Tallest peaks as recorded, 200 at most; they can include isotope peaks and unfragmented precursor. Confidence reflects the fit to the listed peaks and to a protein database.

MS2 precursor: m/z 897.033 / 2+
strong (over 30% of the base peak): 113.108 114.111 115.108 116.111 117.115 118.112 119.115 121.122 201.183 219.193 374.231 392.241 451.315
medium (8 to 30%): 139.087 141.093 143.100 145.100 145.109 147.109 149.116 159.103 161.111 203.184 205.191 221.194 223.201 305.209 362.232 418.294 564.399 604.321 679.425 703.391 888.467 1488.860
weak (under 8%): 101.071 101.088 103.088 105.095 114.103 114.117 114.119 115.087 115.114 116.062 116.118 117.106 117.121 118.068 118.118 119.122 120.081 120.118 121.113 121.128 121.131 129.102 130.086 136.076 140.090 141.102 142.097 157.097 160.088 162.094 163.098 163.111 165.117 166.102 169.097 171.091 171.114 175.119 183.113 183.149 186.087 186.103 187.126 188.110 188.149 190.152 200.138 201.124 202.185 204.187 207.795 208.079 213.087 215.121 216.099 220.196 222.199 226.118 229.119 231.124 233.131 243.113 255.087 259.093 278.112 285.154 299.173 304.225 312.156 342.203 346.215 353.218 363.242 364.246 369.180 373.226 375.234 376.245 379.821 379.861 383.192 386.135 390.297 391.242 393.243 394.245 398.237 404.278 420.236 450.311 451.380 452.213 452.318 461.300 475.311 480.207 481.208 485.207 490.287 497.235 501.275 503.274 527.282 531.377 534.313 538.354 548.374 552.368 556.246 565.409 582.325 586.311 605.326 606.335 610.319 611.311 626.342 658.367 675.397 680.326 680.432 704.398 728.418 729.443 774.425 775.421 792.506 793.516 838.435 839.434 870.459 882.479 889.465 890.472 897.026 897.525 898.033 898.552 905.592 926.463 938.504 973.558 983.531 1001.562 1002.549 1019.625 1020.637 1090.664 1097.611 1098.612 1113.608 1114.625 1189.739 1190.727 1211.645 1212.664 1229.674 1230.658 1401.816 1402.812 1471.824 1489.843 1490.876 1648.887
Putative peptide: [iTRAQ8plex]-SPDVANLIDLK[iTRAQ8plex] 99%
Modifications: an iTRAQ 8-plex tag on the N-terminus and an iTRAQ 8-plex tag on K11 | Formula: C66[13C]14H137N19[15N]2O24 | Monoisotopic mass: 1792.0556 Da | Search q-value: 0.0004 | Organism: Microcystis aeruginosa | Precursor neutral mass: 1792.051 Da
Interpreted peaks:
117.12: tag reporter
116.11: tag reporter
121.12: tag reporter
115.11: tag reporter
118.11: tag reporter
119.12: tag reporter
113.11: tag reporter
114.11: tag reporter
392.24: b1+
451.32: y1+
564.40: y2+
604.32: b3+
305.21: intact tag
888.47: b6+
679.43: y3+
703.39: b4+
364.25: a1+
774.43: b5+
897.03: precursor++
1401.82: y10+
897.53: precursor++ 13C
792.51: y4+
393.24: b1+ 13C
605.33: b3+ 13C
1402.81: y10+ 13C
452.32: y1+ 13C
610.32: PDVANL internal
889.47: b6+ 13C
120.12: tag reporter
898.03: precursor++ 13C2
497.24: PDVAN internal
1189.74: y8+
1097.61: b8-NH3+
1090.66: y7+
312.16: PDV internal
118.12: tag reporter
905.59: y5+
115.11: tag reporter
117.11: tag reporter
1114.63: b8+
1098.61: b8-NH3+ 13C
114.10: tag reporter
680.43: y3+ 13C
121.11: tag reporter
117.12: tag reporter
586.31: b3-H2O+
116.12: tag reporter
1019.63: y6+
1211.65: b9-H2O+
675.40: a4+
461.30: a2+
119.12: tag reporter
383.19: PDVA internal
342.20: LID internal
870.46: b6-H2O+
704.40: b4+ 13C
983.53: b7-H2O+
793.52: y4+ 13C
114.12: tag reporter
398.24: VANL internal
114.12: tag reporter
285.15: VAN internal
1020.64: y6+ 13C
890.47: b6+ 13C2
394.25: b1+ 13C2

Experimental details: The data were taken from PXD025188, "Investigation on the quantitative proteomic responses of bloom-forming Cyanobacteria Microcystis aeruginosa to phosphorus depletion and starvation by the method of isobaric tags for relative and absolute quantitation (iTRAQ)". Source species: Microcystis aeruginosa. The sample was digested using trypsin. Run on Q Exactive HF, fragmented with HCD.